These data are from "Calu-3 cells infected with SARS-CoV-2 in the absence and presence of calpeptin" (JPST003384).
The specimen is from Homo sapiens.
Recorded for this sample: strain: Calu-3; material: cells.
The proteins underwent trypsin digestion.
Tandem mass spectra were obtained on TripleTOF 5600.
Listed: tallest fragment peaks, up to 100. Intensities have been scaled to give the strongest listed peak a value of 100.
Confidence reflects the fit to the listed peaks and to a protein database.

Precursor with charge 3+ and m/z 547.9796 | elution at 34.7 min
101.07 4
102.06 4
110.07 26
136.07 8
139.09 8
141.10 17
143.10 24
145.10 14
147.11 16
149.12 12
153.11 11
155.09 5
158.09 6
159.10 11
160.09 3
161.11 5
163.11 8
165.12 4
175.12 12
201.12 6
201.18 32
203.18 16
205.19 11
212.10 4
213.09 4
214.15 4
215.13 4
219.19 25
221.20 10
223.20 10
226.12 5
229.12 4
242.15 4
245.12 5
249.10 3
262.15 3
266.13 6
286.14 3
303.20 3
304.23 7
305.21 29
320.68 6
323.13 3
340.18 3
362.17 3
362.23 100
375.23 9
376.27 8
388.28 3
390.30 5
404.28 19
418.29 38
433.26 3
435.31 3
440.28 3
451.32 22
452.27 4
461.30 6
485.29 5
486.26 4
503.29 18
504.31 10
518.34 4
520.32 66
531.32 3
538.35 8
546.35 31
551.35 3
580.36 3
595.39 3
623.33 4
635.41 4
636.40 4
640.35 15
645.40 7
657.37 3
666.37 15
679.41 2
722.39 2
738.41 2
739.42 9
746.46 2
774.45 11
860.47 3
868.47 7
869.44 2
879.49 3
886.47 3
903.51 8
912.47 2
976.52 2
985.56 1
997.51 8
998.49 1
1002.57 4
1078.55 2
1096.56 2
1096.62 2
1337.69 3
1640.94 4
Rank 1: [iTRAQ8plex]-LQVEEVHQLSR
How sure: 0.99
Competing matches: none close
PTMs: an iTRAQ 8-plex tag on the N-terminus; Molecular formula: C64[13C]7H120N21[15N]O22; Calculated monoisotopic mass: 1640.9153 Da; Precursor error: +1.0 ppm; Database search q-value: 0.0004; Observed mass: 1640.917 Da; Order not shown by the fragments: none
Explained peaks:
* 418.29 = b1
* 546.35 = b2
* 305.21 = tag ion
* 110.07 = Imm-H
* 503.29 = y4
* 640.35 = y5
* 175.12 = y1
* 739.42 = y6
* 375.23 = y3
* 997.51 = y8
* 903.51 = b5
* 868.47 = y7
* 320.68 = y5(2+)
* 158.09 = y1-NH3
* 485.29 = y4-H2O
* 245.12 = y2-NH3
* 390.30 = a1
* 102.06 = Imm-E
* 623.33 = y5-NH3
* 486.26 = y4-NH3
* 1002.57 = b6
* 262.15 = y2
* 886.47 = b5-NH3
* 722.39 = y6-NH3
* 1096.56 = y9
* 1078.55 = y9-H2O
* 985.56 = b6-NH3